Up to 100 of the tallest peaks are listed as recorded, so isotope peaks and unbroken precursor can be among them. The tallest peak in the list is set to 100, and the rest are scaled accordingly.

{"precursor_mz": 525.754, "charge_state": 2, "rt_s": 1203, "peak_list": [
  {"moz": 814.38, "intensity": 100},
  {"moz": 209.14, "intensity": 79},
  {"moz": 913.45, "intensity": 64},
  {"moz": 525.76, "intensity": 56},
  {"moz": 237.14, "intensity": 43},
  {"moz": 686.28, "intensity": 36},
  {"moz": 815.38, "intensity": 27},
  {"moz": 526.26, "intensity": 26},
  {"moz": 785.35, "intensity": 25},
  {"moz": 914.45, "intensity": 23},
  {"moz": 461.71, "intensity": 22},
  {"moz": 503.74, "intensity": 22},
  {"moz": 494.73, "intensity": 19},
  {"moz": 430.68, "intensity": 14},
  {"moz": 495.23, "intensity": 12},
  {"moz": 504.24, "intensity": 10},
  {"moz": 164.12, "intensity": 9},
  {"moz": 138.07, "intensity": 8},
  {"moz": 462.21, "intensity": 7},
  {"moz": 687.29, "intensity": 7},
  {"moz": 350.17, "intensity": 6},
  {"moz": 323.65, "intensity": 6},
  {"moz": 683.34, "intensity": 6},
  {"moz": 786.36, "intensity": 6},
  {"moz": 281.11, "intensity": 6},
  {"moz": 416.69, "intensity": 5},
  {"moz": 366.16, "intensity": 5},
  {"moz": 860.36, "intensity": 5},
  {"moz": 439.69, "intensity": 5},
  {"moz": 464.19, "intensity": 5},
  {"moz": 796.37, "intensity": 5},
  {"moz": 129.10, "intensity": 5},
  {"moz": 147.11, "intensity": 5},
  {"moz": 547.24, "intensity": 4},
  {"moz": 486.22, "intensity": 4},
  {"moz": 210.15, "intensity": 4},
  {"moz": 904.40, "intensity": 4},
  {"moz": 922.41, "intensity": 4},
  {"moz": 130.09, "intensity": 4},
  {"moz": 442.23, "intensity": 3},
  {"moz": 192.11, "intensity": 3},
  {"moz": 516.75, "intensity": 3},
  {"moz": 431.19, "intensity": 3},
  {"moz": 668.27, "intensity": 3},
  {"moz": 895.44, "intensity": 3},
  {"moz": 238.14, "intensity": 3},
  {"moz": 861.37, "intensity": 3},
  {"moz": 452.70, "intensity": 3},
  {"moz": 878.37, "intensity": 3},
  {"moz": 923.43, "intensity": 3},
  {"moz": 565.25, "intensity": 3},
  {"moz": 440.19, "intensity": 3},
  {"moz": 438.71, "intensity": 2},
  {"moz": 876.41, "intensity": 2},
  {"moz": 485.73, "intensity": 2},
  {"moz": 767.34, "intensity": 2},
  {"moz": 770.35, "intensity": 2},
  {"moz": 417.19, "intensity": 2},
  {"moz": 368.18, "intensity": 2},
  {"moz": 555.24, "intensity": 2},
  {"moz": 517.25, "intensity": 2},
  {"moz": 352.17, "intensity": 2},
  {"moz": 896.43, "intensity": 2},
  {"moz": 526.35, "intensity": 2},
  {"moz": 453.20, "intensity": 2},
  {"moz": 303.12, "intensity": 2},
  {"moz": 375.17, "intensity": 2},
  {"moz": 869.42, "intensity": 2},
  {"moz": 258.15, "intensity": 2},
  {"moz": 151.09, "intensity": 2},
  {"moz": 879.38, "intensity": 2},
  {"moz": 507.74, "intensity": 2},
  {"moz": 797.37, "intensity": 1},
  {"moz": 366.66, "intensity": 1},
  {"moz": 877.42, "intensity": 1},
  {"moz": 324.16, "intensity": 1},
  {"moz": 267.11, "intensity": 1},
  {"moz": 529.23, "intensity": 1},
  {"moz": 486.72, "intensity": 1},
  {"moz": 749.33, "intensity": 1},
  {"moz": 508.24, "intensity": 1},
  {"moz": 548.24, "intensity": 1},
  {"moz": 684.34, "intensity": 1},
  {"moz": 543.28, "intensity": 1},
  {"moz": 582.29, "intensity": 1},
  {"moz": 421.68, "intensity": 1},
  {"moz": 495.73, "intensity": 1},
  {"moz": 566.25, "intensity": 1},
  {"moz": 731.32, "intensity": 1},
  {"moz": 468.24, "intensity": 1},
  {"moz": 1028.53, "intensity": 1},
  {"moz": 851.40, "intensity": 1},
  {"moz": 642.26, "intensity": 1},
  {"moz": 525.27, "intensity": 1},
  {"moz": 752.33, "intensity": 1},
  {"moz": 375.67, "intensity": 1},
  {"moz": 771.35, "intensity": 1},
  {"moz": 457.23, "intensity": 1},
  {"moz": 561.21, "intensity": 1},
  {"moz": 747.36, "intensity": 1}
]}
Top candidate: HVMTNLGEK with a sodium ion in place of a proton (+21.982 Da); the site is not settled [0.90]
Organism: Trichoplusia ni
Neutral mass: 1049.493 Da
Annotation: 129.10 [y1-H2O], 130.09 [y1-NH3], 147.11 [y1], 209.14 [a2], 210.15 [a2 isotope], 237.14 [b2], 238.14 [b2 isotope], 281.11 [y2-NH3], 350.17 [b3-H2O], 368.18 [b3], 452.70 [b8(2+)], 453.20 [b8(2+) isotope], 457.23 [y8(2+)], 468.24 [y4], 516.75 [p-H2O(2+)], 517.25 [p-H2O(2+) isotope], 525.76 [p(2+)], 526.26 [p(2+) isotope], 582.29 [y5], 683.34 [y6], 684.34 [y6 isotope], 796.37 [y7-H2O], 797.37 [y7-H2O isotope], 814.38 [y7], 815.38 [y7 isotope], 876.41 [a8], 877.42 [a8 isotope], 895.44 [y8-H2O], 904.40 [b8], 913.45 [y8], 914.45 [y8 isotope]

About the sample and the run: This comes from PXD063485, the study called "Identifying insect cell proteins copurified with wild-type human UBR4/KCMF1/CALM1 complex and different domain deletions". Organism(s): Trichoplusia ni. Experimental condition: strain: High Five cells; material: purified recombinant human UBR4/KCMF1/CALM1 complex with copurified insect proteins; extract: HisTrap affinity and size-exclusion purification. For digestion, trypsin was used. The instrument was Orbitrap Exploris 480, and the fragmentation method was HCD.